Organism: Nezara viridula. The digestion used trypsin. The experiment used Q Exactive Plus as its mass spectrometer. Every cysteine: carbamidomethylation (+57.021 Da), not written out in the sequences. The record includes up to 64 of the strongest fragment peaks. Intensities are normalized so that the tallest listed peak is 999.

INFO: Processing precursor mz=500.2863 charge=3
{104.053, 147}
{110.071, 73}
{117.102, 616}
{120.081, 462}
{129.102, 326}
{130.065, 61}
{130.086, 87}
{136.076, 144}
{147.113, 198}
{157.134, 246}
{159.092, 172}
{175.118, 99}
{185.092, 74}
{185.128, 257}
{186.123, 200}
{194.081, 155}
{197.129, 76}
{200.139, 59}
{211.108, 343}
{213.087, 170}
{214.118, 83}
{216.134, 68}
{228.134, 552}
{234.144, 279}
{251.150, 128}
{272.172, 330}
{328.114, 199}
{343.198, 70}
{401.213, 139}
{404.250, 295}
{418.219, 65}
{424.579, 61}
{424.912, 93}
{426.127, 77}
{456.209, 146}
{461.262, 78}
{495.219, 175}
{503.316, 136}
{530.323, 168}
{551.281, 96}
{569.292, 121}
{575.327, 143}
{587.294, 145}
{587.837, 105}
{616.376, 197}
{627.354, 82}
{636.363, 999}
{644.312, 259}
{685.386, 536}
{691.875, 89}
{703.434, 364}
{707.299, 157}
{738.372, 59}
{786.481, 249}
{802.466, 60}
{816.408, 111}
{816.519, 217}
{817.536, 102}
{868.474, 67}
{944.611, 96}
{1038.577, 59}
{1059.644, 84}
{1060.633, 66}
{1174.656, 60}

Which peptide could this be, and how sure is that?
VQPDDKLSLVGLSK (99%)

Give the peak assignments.
m/z 636.363: y12^2
m/z 228.134: b2
m/z 703.434: y7
m/z 211.108: b2-NH3
m/z 129.102: y1-H2O
m/z 404.250: y4
m/z 234.144: y2
m/z 816.519: y8
m/z 328.114: int PDD
m/z 147.113: y1
m/z 530.323: y10^2
m/z 456.209: int PDDK
m/z 503.316: y5
m/z 569.292: int PDDKL
m/z 587.837: y11^2
m/z 944.611: y9
m/z 424.912: y12^3+i
m/z 691.875: y13-NH3^2
m/z 130.086: y1-NH3
m/z 1059.644: y10
m/z 627.354: y12-H2O^2
m/z 216.134: y2-H2O
m/z 424.579: y12^3
m/z 1174.656: y11
m/z 200.139: a2